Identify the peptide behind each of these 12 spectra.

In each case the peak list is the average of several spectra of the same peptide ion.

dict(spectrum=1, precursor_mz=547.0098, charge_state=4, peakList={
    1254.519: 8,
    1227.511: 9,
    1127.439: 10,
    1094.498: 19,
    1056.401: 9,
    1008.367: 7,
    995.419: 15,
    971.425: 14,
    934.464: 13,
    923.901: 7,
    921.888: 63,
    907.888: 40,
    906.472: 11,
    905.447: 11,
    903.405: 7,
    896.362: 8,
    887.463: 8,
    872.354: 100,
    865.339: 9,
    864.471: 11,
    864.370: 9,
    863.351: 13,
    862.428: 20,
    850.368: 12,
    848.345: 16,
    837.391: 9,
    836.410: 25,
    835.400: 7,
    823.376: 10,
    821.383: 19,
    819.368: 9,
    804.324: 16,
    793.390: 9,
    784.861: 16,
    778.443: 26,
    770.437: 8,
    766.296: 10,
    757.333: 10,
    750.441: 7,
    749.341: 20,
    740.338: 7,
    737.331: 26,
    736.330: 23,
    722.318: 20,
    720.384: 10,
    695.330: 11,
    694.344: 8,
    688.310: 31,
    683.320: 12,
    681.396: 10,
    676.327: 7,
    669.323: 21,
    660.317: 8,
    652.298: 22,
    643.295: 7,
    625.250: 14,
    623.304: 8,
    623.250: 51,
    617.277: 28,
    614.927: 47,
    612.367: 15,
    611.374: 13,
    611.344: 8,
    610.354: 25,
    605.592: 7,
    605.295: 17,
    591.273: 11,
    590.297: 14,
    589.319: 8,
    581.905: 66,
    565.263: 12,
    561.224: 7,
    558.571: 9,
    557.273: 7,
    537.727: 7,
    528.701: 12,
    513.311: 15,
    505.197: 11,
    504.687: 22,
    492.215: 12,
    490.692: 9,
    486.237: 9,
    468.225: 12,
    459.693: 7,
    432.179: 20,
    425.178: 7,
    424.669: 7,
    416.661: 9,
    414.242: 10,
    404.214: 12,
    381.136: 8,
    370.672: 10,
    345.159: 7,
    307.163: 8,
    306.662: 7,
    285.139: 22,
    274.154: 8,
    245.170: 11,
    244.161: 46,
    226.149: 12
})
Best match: HGKYMAC(cam)C(cam)LMYRGDVVPK - 0.99
Elemental formula: C94H149N27O25S4
Bonds covered: 11 of 17
Order not fixed by the main ion series: G2-Y4, M10-Y11, R12-D14, P17-K18
Marked peaks: 872.354 (b(14)^2) | 581.905 (b(14)^3) | 921.888 (b(15)^2) | 614.927 (b(15)^3) | 244.161 (y(2)) | 688.310 (b(6)) | 617.277 (b(5)) | 504.687 (b(8)^2) | 669.323 (y(11)^2) | 749.341 (y(12)^2) | 848.345 (b(7)) | 784.861 (y(13)^2) | 971.425 (b(16)^2) | 863.351 (b(14)-H2O^2) | 226.149 (y(2)-H2O) | 683.320 (y(17)^3) | 492.215 (int(YRGD)) | 468.225 (b(4)-H2O) | 850.368 (y(14)^2) | 505.197 (b(8)^2 iso1) | 486.237 (b(4)) | 770.437 (y(7)) | 589.319 (y(10)^2) | 660.317 (y(11)-H2O^2) | 1008.367 (b(8)) | 424.669 (b(7)^2) | 561.224 (b(9)^2) | 740.338 (y(12)-H2O^2) | 425.178 (b(7)^2 iso1)

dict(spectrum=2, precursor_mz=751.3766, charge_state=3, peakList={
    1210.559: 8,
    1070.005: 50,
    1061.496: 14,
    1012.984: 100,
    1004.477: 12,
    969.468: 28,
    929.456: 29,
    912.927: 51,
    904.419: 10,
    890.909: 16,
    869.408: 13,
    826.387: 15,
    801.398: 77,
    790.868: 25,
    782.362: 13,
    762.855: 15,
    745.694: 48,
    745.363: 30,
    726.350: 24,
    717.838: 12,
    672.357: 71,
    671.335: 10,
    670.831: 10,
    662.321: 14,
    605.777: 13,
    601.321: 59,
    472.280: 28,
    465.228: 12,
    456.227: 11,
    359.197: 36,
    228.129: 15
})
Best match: INSLSNVHTDELQEAELPSR - 0.99
Elemental formula: C94H154N28O36
Bonds covered: 13 of 19
Order not fixed by the main ion series: N6-V7, H8-E11, P18-R20
Marked peaks: 1012.984 (y(18)^2) | 801.398 (y(7)) | 672.357 (y(6)) | 601.321 (y(5)) | 912.927 (y(16)^2) | 1070.005 (y(19)^2) | 745.694 (precursor-NH3^3) | 359.197 (y(3)) | 745.363 (precursor-H2O^3) | 929.456 (y(8)) | 472.280 (y(4)) | 969.468 (y(17)^2) | 790.868 (b(14)^2) | 726.350 (b(13)^2) | 890.909 (b(16)^2) | 826.387 (b(15)^2) | 228.129 (b(2)) | 762.855 (y(13)^2) | 662.321 (b(12)^2) | 1061.496 (y(19)-NH3^2) | 869.408 (y(15)^2) | 782.362 (b(14)-NH3^2) | 605.777 (b(11)^2) | 717.838 (b(13)-NH3^2) | 465.228 (y(8)^2) | 1004.477 (y(18)-NH3^2) | 456.227 (y(8)-H2O^2) | 904.419 (y(16)-NH3^2) | 1210.559 (b(11))

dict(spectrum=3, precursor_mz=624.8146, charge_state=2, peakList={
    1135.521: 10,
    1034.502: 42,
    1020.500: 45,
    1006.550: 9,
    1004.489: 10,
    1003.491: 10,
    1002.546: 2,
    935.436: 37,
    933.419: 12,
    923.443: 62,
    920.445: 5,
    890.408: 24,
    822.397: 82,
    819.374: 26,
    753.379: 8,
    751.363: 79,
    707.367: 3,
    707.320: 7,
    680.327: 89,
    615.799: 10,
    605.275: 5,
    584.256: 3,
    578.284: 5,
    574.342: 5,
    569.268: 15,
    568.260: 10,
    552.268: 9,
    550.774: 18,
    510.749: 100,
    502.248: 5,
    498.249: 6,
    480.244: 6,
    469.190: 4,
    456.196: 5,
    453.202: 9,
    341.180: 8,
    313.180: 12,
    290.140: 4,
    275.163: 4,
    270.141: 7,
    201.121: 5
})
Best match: IDPTAAGAVYDR - 0.99
Elemental formula: C54H85N15O19
Bonds covered: 9 of 11
Order not fixed by the main ion series: G7-A8, D11-R12
Marked peaks: 510.749 (y(10)^2) | 680.327 (y(6)) | 822.397 (y(8)) | 751.363 (y(7)) | 923.443 (y(9)) | 1020.500 (y(10)) | 568.260 (y(11)^2) | 615.799 (precursor-H2O^2) | 1135.521 (y(11)) | 552.268 (y(4)) | 453.202 (y(3)) | 341.180 (int(PTAA)) | 270.141 (int(PTA)) | 498.249 (b(5)) | 480.244 (b(5)-H2O) | 201.121 (a(2)) | 290.140 (y(2))

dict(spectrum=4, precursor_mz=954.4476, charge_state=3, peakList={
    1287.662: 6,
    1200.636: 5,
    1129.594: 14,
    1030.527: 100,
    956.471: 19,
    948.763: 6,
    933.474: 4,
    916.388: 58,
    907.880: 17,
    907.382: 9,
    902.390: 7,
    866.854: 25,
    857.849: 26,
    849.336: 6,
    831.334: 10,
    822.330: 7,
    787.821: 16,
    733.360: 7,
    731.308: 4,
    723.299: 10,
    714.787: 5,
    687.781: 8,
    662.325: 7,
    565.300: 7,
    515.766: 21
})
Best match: KEENTENENSQAAESAVPSLASLEGEK - 0.90
Elemental formula: C116H189N33O51
Bonds covered: 10 of 26
Order not fixed by the main ion series: K1-E6, N7-A12, S19-L20, S22-K27
Marked peaks: 1030.527 (y(10)) | 916.388 (b(17)^2) | 857.849 (b(16)-H2O^2) | 866.854 (b(16)^2) | 515.766 (y(10)^2) | 907.880 (b(17)-NH3^2) | 787.821 (b(14)^2) | 1129.594 (y(11)) | 723.299 (b(13)^2) | 831.334 (b(15)^2) | 907.382 (b(17)-H2O^2) | 687.781 (b(12)^2) | 733.360 (y(7)) | 822.330 (b(15)-H2O^2) | 662.325 (y(6)) | 565.300 (y(11)^2) | 948.763 (precursor-NH3^3) | 1287.662 (y(13)) | 1200.636 (y(12)) | 714.787 (b(13)-NH3^2) | 933.474 (y(9)) | 731.308 (b(6))

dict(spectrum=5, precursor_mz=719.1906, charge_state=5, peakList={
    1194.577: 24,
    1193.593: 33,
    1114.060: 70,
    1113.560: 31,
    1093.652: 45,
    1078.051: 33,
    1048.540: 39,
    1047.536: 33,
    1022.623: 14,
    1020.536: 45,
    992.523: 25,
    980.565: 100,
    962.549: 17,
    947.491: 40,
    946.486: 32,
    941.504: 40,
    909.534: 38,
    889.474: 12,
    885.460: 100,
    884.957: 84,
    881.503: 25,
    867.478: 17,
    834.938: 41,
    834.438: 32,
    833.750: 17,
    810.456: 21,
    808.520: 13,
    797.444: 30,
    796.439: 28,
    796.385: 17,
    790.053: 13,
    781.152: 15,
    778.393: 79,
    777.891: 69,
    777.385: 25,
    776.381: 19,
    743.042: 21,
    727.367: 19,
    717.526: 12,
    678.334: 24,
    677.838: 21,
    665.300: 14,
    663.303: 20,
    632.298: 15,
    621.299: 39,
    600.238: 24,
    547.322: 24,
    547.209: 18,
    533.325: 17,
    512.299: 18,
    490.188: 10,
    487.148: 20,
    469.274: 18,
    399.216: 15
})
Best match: LAVDLKPGSVILC(cam)ADGTITLTVLHC(cam)DKEQGLVR - 0.99
Elemental formula: C156H267N43O49S2
Bonds covered: 16 of 32
Order not fixed by the main ion series: L1-D4, K6-S9, G16-T17, H24-R33
Marked peaks: 980.565 (b(10)) | 885.460 (y(15)^2 iso1) | 884.957 (y(15)^2) | 778.393 (y(13)^2 iso1) | 1114.060 (y(20)^2 iso1) | 777.891 (y(13)^2) | 1093.652 (b(11)) | 1020.536 (y(18)^2) | 834.938 (y(14)^2 iso1) | 941.504 (y(16)^2) | 621.299 (y(10)^2) | 1193.593 (y(21)^2) | 1078.051 (y(19)^2) | 834.438 (y(14)^2) | 1113.560 (y(20)^2) | 881.503 (b(9)) | 678.334 (y(11)^2 iso1) | 547.322 (b(11)^2) | 677.838 (y(11)^2) | 727.367 (y(12)^2) | 512.299 (b(5)) | 833.750 (y(22)^3) | 962.549 (b(10)-H2O) | 399.216 (b(4))

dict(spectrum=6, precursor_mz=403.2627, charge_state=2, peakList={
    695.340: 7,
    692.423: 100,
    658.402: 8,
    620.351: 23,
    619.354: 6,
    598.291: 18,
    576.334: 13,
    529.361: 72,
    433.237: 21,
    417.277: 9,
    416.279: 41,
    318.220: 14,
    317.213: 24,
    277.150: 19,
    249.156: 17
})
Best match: IYLVGLK - 0.99
Elemental formula: C40H68N8O9
Bonds covered: 4 of 6
Order not fixed by the main ion series: G5-K7
Marked peaks: 692.423 (y(6)) | 529.361 (y(5)) | 416.279 (y(4)) | 317.213 (y(3)) | 433.237 (int(YLVG)) | 277.150 (b(2)) | 249.156 (a(2)) | 417.277 (y(4) iso1)

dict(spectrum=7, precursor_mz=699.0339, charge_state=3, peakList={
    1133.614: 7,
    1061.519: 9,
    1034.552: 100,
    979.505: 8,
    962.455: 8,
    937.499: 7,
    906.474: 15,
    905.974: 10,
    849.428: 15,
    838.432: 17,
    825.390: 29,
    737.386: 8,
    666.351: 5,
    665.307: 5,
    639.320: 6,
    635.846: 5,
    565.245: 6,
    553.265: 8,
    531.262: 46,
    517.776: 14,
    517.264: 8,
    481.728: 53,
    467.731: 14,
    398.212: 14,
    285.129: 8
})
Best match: HFIPSGWHVPVTAIYNTR - 0.99
Elemental formula: C99H143N27O24
Bonds covered: 12 of 17
Order not fixed by the main ion series: P4-G6, Y15-R18
Marked peaks: 1034.552 (y(9)) | 481.728 (b(8)^2) | 531.262 (b(9)^2) | 825.390 (b(7)) | 838.432 (y(7)) | 849.428 (y(15)^2) | 906.474 (y(16)^2 iso1) | 398.212 (b(3)) | 517.776 (y(9)^2) | 905.974 (y(16)^2) | 1061.519 (b(9)) | 285.129 (b(2)) | 737.386 (y(6)) | 979.505 (y(17)^2) | 553.265 (y(4)) | 962.455 (b(8)) | 937.499 (y(8)) | 1133.614 (y(10)) | 565.245 (int(PSGWH)) | 639.320 (b(6)) | 635.846 (y(11)^2) | 666.351 (y(5))

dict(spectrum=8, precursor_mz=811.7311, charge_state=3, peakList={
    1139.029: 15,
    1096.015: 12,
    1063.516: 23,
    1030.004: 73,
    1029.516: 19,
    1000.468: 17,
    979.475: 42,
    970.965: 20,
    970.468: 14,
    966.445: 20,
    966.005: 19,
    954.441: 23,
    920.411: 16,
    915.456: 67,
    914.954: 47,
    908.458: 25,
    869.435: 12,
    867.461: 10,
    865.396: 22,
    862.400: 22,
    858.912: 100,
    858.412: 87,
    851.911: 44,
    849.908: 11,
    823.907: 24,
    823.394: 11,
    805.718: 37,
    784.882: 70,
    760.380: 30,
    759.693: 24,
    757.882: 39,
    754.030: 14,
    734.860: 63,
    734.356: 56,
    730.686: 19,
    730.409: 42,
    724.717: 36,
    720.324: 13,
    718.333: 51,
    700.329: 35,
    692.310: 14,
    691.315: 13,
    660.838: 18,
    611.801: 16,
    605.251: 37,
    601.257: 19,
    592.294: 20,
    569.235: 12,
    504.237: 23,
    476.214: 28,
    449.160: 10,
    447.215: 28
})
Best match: GVSMTELFTPEQIMEHIDSLR - 0.99
Elemental formula: C105H169N27O35S2
Bonds covered: 9 of 20
Order not fixed by the main ion series: G1-V2, M4-T5, P10-I13, E15-R21
Marked peaks: 858.912 (y(14)^2 iso1) | 858.412 (y(14)^2) | 784.882 (y(13)^2) | 915.456 (y(15)^2 iso1) | 734.860 (y(12)^2 iso1) | 734.356 (y(12)^2) | 718.333 (b(7)) | 914.954 (y(15)^2) | 979.475 (y(16)^2) | 805.718 (precursor-H2O^3) | 605.251 (b(6)) | 700.329 (b(7)-H2O) | 476.214 (b(5)) | 759.693 (y(19)^3) | 865.396 (b(8)) | 966.445 (b(9)) | 970.965 (y(16)-NH3^2) | 730.686 (y(18)^3) | 1000.468 (y(8)) | 1139.029 (y(19)^2) | 970.468 (y(16)-H2O^2) | 869.435 (y(7)) | 849.908 (y(14)-NH3^2) | 449.160 (int(SMTE))

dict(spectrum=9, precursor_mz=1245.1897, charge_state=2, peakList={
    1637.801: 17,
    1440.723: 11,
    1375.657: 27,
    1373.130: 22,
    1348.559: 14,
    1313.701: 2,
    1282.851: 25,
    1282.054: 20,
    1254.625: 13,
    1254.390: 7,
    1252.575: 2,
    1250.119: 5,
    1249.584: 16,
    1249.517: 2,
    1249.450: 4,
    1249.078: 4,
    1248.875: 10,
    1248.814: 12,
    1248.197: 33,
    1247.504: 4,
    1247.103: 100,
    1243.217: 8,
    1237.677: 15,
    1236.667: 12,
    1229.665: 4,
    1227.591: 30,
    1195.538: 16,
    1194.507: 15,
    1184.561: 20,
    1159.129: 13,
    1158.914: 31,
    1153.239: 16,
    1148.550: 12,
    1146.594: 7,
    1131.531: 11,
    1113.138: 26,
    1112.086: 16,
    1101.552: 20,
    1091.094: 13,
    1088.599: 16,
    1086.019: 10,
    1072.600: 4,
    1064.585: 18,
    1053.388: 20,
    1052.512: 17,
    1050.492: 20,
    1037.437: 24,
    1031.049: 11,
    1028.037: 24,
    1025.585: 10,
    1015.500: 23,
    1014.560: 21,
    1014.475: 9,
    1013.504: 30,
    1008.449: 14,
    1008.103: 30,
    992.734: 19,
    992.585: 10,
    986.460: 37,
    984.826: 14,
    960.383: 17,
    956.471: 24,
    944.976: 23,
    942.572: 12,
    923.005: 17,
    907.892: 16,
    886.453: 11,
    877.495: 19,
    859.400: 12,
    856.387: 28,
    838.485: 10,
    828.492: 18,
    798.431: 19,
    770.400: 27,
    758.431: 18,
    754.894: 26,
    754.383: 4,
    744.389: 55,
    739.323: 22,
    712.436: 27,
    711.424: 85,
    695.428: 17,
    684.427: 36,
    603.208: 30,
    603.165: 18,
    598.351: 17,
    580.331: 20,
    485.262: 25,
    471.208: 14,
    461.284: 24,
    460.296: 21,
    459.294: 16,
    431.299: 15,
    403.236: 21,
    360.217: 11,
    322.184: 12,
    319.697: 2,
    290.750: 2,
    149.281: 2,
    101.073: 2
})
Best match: KLQDLLPSIINQLGPDNLDNLR - 0.90
Elemental formula: C109H185N31O35
Bonds covered: 9 of 21
Order not fixed by the main ion series: K1-D4, P7-N11, Q12-L13, N17-N20, L21-R22
Marked peaks: 711.424 (b(6)) | 744.389 (y(6)) | 1013.504 (y(9)) | 712.436 (b(6) iso1) | 485.262 (b(4)) | 956.471 (y(8)) | 580.331 (b(5)-H2O) | 1101.552 (b(20)^2) | 877.495 (b(8)-H2O) | 758.431 (b(14)-H2O^2) | 598.351 (b(5)) | 1254.625 (y(11)) | 859.400 (y(7)) | 1236.667 (precursor-NH3^2)

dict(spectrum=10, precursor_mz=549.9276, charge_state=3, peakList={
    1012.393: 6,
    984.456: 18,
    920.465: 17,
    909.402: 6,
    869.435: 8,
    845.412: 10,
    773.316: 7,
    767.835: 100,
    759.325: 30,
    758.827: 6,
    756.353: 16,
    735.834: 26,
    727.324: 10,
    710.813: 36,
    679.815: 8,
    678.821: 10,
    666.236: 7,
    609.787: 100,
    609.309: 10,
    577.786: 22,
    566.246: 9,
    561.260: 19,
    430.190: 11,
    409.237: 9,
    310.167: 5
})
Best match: INSDPHDIM(ox)AEVYK - 0.99
Elemental formula: C71H110N18O25S
Bonds covered: 10 of 13
Order not fixed by the main ion series: S3-D4, A10-E11, Y13-K14
Marked peaks: 767.835 (y(13)^2) | 609.787 (y(10)^2) | 710.813 (y(12)^2) | 759.325 (y(13)-NH3^2) | 735.834 (y(13)-CH4SO^2) | 577.786 (y(10)-CH4SO^2) | 561.260 (y(9)^2) | 984.456 (y(8)) | 920.465 (y(8)-CH4SO) | 756.353 (y(6)) | 430.190 (b(4)) | 678.821 (y(12)-CH4SO^2) | 609.309 (y(5)) | 409.237 (y(3)) | 869.435 (y(7)) | 758.827 (y(13)-H2O^2) | 310.167 (y(2))

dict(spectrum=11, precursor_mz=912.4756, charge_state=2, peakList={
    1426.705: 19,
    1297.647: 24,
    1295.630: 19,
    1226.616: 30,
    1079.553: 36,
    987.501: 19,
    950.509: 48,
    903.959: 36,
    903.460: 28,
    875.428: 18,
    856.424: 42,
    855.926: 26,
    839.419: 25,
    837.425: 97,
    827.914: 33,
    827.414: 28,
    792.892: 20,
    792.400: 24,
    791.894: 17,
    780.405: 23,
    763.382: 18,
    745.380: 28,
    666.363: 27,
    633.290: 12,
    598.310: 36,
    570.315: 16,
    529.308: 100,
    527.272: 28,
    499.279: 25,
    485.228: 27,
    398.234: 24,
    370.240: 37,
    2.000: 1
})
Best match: IGAGVEAFEIGNHPVWK - 0.99
Elemental formula: C85H126N22O23
Bonds covered: 14 of 16
Order not fixed by the main ion series: P14-W16
Marked peaks: 529.308 (y(4)) | 837.425 (y(7)) | 950.509 (y(8)) | 856.424 (y(16)^2 iso1) | 370.240 (a(5)) | 1079.553 (y(9)) | 598.310 (b(7)) | 903.959 (precursor-NH3^2) | 827.914 (y(15)^2 iso1) | 1226.616 (y(10)) | 827.414 (y(15)^2) | 527.272 (b(6)) | 745.380 (b(8)) | 903.460 (precursor-H2O^2) | 666.363 (y(5)) | 855.926 (y(16)^2) | 499.279 (a(6)) | 839.419 (b(16)^2) | 1297.647 (y(11)) | 792.400 (y(14)^2 iso1) | 398.234 (b(5)) | 780.405 (y(6)) | 792.892 (y(14)^2 iso2) | 1426.705 (y(12)) | 987.501 (b(10)) | 1295.630 (b(13)) | 763.382 (y(13)^2) | 791.894 (y(14)^2) | 570.315 (a(7))

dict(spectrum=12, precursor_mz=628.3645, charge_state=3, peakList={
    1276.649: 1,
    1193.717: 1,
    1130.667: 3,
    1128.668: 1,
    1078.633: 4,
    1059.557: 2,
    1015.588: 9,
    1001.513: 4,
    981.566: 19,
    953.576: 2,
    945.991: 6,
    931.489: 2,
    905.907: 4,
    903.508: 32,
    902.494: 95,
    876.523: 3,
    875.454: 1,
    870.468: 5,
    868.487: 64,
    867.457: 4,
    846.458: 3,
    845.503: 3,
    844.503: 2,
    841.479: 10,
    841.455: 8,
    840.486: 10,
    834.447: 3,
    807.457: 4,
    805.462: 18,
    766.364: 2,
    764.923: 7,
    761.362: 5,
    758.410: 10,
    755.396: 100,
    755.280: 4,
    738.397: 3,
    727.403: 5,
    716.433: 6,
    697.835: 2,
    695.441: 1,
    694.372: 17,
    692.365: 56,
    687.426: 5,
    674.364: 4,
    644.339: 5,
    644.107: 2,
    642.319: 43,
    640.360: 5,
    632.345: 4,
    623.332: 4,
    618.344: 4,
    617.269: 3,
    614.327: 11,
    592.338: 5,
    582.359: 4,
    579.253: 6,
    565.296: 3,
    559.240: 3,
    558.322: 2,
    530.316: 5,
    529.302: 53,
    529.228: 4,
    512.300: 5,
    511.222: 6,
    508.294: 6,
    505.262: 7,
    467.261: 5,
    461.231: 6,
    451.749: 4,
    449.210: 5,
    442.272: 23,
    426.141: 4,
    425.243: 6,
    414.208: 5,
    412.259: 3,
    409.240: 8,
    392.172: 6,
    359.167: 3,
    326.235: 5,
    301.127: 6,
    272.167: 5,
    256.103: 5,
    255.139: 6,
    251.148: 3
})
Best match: HYLDLLILPLYSGLPR - 0.99
Elemental formula: C91H143N21O22
Bonds covered: 12 of 15
Order not fixed by the main ion series: H1-Y2, G13-L14, P15-R16
Marked peaks: 755.396 (b(6)) | 902.494 (y(8)) | 868.487 (b(7)) | 692.365 (y(6)) | 529.302 (y(5)) | 642.319 (b(5)) | 903.508 (y(8) iso1) | 442.272 (y(4)) | 981.566 (b(8)) | 805.462 (y(7)) | 614.327 (a(5)) | 840.486 (a(7)) | 841.479 (a(7) iso1) | 1015.588 (y(9)) | 505.262 (int(YLDL)) | 425.243 (y(4)-NH3) | 255.139 (y(2)-NH3) | 508.294 (y(9)^2) | 511.222 (b(4)-H2O) | 301.127 (b(2)) | 461.231 (int(PLYS)) | 392.172 (int(YLD)) | 272.167 (y(2)) | 414.208 (b(3)) | 727.403 (a(6)) | 674.364 (y(6)-H2O) | 451.749 (y(8)^2) | 529.228 (b(4)) | 1078.633 (b(9)) | 953.576 (a(8)) | 1128.668 (y(10))

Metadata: Sample species: Zea mays. Fragmentation type: CID.